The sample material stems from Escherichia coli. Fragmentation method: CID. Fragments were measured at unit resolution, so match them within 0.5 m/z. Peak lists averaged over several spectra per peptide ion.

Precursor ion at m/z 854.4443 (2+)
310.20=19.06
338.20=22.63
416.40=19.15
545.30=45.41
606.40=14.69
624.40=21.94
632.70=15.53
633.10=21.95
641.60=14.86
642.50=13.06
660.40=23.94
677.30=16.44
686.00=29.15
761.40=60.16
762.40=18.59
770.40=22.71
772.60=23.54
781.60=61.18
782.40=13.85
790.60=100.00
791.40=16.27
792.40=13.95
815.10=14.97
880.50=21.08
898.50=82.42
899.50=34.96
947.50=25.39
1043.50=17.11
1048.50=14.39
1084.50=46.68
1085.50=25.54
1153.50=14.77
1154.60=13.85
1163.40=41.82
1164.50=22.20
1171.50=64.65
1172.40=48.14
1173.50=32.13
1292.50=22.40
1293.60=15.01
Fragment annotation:
416.40 → y3 +IRK
545.30 → y4 +E
660.40 → y5 +D
761.40 → y6 +T
898.50 → y7 +H
1084.50 → y8 +W
1171.50 → y9 +S
686.00 → y11++ +AQ
338.20 → b3 +Q[-17.0265]LI
624.40 → b6 +AQS
947.50 → b8 +WH
1048.50 → b9 +T
1163.40 → b10 +D
1292.50 → b11 +E
781.60 → b13++ +IR
880.50 → y7-H2O
1153.50 → y9-H2O
606.40 → b6-H2O
310.20 → a3
762.40 → y6 isotope
899.50 → y7 isotope
1085.50 → y8 isotope
1164.50 → b10 isotope
1172.40 → y9 isotope
1293.60 → b11 isotope
Top candidate: Q[-17.0265]LIAQSWHTDEIRK
Posterior probability: 0.99
Could also be: none
PTMs: cyclisation to pyroglutamate on Q1; Formula: C76H118N22O23; Calculated mass: 1706.8740 Da; Matched intensity: 70%; Bond coverage: 9 of 13; Source protein: Phosphoenolpyruvate carboxylase (ppc, P00864); Protein's organism: Escherichia coli; Order not shown by the fragments: Q1-I3, A4-Q5, I12-R13